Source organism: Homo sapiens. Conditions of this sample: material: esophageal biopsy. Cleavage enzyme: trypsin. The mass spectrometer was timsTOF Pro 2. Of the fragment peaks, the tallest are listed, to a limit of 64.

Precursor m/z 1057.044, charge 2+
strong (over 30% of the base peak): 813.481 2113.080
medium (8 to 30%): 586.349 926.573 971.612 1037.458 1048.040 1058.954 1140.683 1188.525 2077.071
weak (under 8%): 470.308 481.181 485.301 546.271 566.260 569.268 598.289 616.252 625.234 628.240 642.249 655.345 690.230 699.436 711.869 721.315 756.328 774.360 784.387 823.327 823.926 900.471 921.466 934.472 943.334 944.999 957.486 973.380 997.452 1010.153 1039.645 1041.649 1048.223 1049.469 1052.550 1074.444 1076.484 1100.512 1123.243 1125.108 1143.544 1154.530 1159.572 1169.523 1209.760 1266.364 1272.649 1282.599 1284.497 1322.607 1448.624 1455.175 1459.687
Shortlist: {"ISFDEYW[+31.9898]TLIGGITGPIAK": 0.35}
Fragment matches: 2113.080: precursor, 813.481: y9, 1140.683: y12, 1048.040: precursor-H2O++, 926.573: y10, 586.349: y6, 1039.645: y11, 485.301: y5, 973.380: b7, 1282.599: b10-H2O, 1169.523: b9-H2O, 1074.444: b8, 699.436: y7